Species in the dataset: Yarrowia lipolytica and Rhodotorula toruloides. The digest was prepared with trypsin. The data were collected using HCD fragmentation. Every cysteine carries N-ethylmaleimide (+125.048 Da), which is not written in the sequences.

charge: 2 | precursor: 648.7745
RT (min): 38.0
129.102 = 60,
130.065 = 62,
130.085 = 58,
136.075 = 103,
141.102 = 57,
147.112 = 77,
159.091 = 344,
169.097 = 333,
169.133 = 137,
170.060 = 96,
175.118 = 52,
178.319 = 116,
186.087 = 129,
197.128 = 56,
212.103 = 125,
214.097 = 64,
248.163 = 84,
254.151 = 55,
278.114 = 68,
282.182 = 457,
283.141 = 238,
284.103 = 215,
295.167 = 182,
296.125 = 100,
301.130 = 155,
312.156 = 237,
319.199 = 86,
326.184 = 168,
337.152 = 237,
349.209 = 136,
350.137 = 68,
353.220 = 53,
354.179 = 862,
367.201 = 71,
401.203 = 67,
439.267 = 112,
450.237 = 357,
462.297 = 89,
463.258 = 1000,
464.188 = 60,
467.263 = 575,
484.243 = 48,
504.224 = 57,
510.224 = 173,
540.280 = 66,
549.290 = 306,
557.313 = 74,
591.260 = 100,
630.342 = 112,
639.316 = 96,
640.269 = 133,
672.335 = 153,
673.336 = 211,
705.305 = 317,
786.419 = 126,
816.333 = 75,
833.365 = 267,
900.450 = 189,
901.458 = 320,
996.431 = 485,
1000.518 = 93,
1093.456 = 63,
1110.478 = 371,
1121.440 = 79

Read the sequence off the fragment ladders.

Since the precursor at m/z 648.7745 has charge 2+, its neutral mass is 1295.534 Da.

The y series is read from the C-terminus and starts from water plus a proton (19.018):
y1 175.118: +156.100 = R
y3 504.224: +329.106 = maybe C(+125.05) + T; order not shown
y4 591.260: +87.036 = S
y5 705.305: +114.045 = N
y6 833.365: +128.060 = Q
y7 996.431: +163.066 = Y
y8 1110.478: +114.047 = N
From: last y ion; to: whole peptide (MH+); difference: 186.06 = W

b series | from N-terminus | start H+ (1.007):
b2 301.130: +300.123 = maybe H + Y, or N + W; order not shown
b3 464.188: +163.058 = Y

What the steps support is WNYQNS[329.106]R; they leave the rest open.

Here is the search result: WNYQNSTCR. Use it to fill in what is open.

TC(nem) weighs 329.105, for the gap of 329.106.
Peptide mass: 1295.535 Da (calculated).

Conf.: near certain
What each peak is: immonium Y = 136.075 | immonium W = 159.091 | y1 = 175.118 | b2-NH3 = 284.103 | b2 = 301.130 | b3 = 464.188 | y3 = 504.224 | y4 = 591.260 | prec-NH3^2 = 640.269 | y5 = 705.305 | y6-NH3 = 816.333 | y6 = 833.365 | y7 = 996.431 | y8-NH3 = 1093.456 | y8 = 1110.478